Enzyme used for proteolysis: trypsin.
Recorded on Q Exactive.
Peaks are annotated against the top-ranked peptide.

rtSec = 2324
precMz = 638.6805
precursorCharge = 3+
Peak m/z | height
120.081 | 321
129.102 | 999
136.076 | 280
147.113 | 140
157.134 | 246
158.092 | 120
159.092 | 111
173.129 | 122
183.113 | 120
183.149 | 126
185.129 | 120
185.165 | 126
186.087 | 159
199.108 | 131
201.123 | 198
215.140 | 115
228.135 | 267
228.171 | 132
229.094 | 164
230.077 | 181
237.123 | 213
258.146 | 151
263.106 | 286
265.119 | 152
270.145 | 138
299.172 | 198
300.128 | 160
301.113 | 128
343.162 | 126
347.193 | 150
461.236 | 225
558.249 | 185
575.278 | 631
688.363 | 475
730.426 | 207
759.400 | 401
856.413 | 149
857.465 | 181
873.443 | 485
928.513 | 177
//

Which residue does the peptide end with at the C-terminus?
Lysine, symbol K.

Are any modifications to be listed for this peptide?
No, none to report.

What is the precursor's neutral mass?
It is 1913.020 Da, since (m/z − 1.00728) × 3 gives that value.

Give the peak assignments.
147.113 is y1+; 347.193 is y3+; 461.236 is y4+; 575.278 is y5+; 688.363 is y6+; 759.400 is y7+; 873.443 is y8+; 228.171 is b2+; 857.465 is b8+; 928.513 is b9+; 129.102 is y1-H2O+; 258.146 is y2-H2O+; 558.249 is y5-NH3+; 856.413 is y8-NH3+; 299.172 is internal ALN; 300.128 is internal NNA; 301.113 is internal NDA; 343.162 is internal LND

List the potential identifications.
VKTSVLNDALNAINNAEK (prob. 99%)

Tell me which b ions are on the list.
b2, b8 and b9.

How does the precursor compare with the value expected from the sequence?
The computed m/z is 638.6812; the error is therefore -1.1 ppm.

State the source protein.
Ribosomal protein S8 (AA0117_g11572, A0A177DY96, Alternaria alternata), residues 2 to 19.

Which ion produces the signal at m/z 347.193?
m/z 347.193 is assigned as y3+, that is, the last 3 residues (AEK), charge 1+.